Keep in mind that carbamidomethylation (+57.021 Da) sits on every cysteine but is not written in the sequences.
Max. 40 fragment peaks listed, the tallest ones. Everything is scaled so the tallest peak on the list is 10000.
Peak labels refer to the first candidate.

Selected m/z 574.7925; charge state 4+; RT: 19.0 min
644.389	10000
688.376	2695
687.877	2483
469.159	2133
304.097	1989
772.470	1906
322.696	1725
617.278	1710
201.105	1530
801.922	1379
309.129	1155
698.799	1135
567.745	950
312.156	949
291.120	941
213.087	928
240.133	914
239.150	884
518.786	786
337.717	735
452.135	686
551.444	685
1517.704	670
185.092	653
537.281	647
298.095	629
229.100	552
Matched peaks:
644.389 → y5
688.376 → y11++ 13C
687.877 → y11++
469.159 → b4
772.470 → y6
322.696 → y5++
617.278 → b11++
201.105 → internal PM-CO
801.922 → y13++
309.129 → b3
698.799 → b12++
567.745 → b10++
312.156 → internal PDV
291.120 → b3-H2O
213.087 → internal PD
452.135 → b4-NH3
185.092 → internal PD-CO
298.095 → internal HC
229.100 → internal PM
Proposed peptide: GNHCPKPMPDVYQKPFRPK (confident)
Modified residues: only the fixed ones | Mass error: +0.2 ppm | Protein match: Fibrinogen C-terminal domain-containing protein (pdam_00023544, A0A3M6TLC2) | Order taken from the database: G1-H3, P5-K6, P7-M8, P9-D10, P15-K19

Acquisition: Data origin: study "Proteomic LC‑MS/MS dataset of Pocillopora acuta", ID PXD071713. Sampled organism(s): Pocillopora acuta. Recorded for this sample: material: whole larvae (pool of 10); time: stage 4 settler. Enzymatic digestion was performed using trypsin. The mass spectrometer used was Q Exactive HF, with HCD as the fragmentation method.